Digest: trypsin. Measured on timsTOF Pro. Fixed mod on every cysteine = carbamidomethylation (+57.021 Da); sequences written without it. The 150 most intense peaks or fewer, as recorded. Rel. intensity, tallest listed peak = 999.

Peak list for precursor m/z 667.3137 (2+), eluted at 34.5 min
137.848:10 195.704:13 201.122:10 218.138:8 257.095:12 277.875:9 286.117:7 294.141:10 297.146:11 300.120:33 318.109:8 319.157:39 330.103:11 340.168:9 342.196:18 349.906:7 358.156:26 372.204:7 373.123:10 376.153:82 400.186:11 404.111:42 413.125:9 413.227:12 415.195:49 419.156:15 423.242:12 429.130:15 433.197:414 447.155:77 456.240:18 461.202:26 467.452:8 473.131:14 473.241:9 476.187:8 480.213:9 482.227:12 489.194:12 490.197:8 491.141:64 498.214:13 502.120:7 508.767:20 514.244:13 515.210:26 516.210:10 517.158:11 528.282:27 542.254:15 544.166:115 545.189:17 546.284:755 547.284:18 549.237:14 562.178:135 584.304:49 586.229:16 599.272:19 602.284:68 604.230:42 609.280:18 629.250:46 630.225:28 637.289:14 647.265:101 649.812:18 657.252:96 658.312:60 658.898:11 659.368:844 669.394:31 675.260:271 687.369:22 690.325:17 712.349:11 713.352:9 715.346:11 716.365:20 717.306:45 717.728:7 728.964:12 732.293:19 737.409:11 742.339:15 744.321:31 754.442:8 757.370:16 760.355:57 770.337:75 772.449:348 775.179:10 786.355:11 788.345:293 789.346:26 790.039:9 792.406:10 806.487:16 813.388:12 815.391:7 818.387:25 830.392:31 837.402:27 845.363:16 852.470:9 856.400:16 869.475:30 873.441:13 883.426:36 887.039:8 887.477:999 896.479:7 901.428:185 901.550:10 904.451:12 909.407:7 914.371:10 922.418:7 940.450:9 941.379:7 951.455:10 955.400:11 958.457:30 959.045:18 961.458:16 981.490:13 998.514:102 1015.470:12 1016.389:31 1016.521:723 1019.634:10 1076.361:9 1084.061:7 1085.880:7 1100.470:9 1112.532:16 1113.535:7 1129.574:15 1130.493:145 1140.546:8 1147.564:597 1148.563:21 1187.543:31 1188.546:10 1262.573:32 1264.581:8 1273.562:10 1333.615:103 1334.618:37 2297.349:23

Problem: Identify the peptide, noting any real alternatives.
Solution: ADMEDLLLGGDGK
Chance of being right: 99%

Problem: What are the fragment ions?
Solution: b3 318.109 | y3 319.157 | int. EDL 358.156 | y5-18 415.195 | a4 419.156 | y5 433.197 | b4 447.155 | int. DMED 491.141 | y10(2+) 508.767 | y6-18 528.282 | b5-18 544.166 | y6 546.284 | y6 iso1 547.284 | b5 562.178 | a6 647.265 | b6-18 657.252 | precursor-18(2+) 658.312 | y7 659.368 | b6 675.260 | y8-18 754.442 | a7 760.355 | b7-18 770.337 | y8 772.449 | b7 788.345 | b7 iso1 789.346 | y9-18 869.475 | b8-18 883.426 | y9 887.477 | b8 901.428 | b9-18 940.450 | b9 958.457 | y10-18 998.514 | b10 1015.470 | y10 1016.521 | b11 1130.493 | y11 1147.564 | y11 iso1 1148.563 | y12 1262.573 | precursor 1333.615 | precursor iso1 1334.618

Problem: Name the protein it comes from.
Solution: Carboxypeptidase (PDIGIT_LOCUS9668, A0A9W4UIF6), residues 487 to 499.

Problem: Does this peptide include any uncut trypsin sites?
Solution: Missed cleavages: none.

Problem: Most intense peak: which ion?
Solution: You are looking at y9 at m/z 887.477, which corresponds to the last 9 residues (DLLLGGDGK), charge 1+.